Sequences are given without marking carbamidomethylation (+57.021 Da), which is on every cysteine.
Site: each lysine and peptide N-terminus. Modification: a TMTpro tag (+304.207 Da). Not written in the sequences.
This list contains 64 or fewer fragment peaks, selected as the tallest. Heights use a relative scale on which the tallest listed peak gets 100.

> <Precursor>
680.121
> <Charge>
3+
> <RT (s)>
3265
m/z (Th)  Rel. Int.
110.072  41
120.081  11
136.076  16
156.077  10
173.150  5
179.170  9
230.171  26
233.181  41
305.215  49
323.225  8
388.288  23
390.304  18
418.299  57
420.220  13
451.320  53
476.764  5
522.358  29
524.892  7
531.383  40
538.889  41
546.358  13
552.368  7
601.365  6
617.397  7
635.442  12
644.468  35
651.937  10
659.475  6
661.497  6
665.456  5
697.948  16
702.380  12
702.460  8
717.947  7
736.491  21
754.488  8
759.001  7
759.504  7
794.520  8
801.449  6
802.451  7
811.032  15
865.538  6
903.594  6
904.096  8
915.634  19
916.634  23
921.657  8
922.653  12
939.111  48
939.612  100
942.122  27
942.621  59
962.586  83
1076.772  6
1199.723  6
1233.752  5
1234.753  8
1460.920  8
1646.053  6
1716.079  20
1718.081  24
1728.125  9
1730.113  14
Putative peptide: ILIKPETLAK, probability 99%
PTMs: only the fixed ones; Chemical formula: C77[13C]21H171N15[15N]6O23; Theoretical neutral mass: 2037.3383 Da; Intensity explained: 43%; Bond coverage: 9 of 9; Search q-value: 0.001; Measured neutral mass: 2037.341 Da; Order taken from the database: none
Fragment ions: 305.215 tag ion, 390.304 a1, 418.299 b1, 451.320 y1, 522.358 y2, 531.383 b2, 538.889 b4 2+, 635.442 y3, 644.468 b3, 651.937 b6 2+, 659.475 internal LIK, 697.948 y7 2+, 702.460 b7 2+, 736.491 y4, 754.488 y8 2+, 759.001 b8 2+, 759.504 b8 2+ iso1, 794.520 b9 2+, 811.032 y9 2+, 865.538 y5, 962.586 y6, 1076.772 b4

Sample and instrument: Sample origin: Homo sapiens. The sample: material: cells; health: childhood B cell precursor acute lymphoblastic leukemia; extract: soluble protein after heat treatment; fraction: 55. The digest was prepared with trypsin. Which instrument and fragmentation? Q Exactive HF and HCD.